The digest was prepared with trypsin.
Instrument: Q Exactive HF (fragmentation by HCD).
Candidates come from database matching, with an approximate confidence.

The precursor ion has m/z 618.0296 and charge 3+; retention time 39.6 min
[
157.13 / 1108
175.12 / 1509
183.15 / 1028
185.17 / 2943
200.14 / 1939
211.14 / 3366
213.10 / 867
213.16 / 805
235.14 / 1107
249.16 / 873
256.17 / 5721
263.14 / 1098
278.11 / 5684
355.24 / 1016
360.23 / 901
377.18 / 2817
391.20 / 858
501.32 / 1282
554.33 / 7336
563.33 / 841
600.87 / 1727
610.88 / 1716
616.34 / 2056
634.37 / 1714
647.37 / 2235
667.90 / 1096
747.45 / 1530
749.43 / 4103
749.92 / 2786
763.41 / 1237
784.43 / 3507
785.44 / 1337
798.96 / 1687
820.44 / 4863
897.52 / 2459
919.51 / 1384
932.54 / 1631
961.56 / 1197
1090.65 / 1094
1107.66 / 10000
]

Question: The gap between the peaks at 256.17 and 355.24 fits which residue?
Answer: A difference of 99.07 is observed; it matches valine (V), residue mass 99.07.

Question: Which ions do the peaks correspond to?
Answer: 183.15 (int. LP-CO); 185.17 (int. IV-CO); 211.14 (int. LP); 213.16 (int. IV); 235.14 (int. VY-CO); 256.17 (b3); 263.14 (int. VY); 278.11 (int. YN); 355.24 (b4); 360.23 (y3); 377.18 (int. VYN); 391.20 (int. YNL); 554.33 (y10^2+); 610.88 (y11^2+); 647.37 (y6); 667.90 (y12^2+); 749.43 (y13^2+); 784.43 (y7); 798.96 (y14^2+); 897.52 (y8); 1090.65 (y10-NH3); 1107.66 (y10)

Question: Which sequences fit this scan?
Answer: AAIVYNLPIIHSTVNVK
Match probability: 99%
Likely interfering peptide: AGIIHAAIGQVGFDAAAIR (3+, m/z 617.68): 175.12 (y1); 501.32 (y5); 563.33 (b6); 616.34 (y6); 634.37 (b7); 763.41 (y7); 820.44 (y8); 932.54 (b10)